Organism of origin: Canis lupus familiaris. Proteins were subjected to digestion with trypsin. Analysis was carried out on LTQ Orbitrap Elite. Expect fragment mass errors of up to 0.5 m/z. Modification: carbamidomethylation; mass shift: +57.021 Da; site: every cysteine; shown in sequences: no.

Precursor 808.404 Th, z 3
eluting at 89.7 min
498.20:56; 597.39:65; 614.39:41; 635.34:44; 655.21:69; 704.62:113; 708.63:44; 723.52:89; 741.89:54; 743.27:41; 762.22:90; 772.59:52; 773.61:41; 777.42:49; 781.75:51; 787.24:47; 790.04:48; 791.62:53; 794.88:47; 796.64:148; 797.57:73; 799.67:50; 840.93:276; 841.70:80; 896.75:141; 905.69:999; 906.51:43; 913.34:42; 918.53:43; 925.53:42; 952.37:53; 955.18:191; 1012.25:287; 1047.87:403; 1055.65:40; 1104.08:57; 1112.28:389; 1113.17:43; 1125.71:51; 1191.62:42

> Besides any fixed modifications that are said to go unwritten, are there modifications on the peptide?
No modifications to list.

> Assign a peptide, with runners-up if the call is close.
SIEANVESADVHVQQANQQLSR
Chance of being right: 0.99

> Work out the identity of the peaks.
- b5-NH3, 498.20
- y12²⁺, 704.62
- b7, 743.27
- y13²⁺, 762.22
- y15²⁺, 840.93
- b17²⁺ or y16-H2O²⁺, 896.75
- y16²⁺, 905.69
- y17²⁺, 955.18
- y18²⁺, 1012.25
- y19²⁺, 1047.87
- y20²⁺, 1112.28

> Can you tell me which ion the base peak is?
The ion at m/z 905.69 is y16²⁺, corresponding to the last 16 residues (ESADVHVQQANQQLSR), charge 2+.

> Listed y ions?
y12, y13, y15, y16, y17, y18, y19 and y20.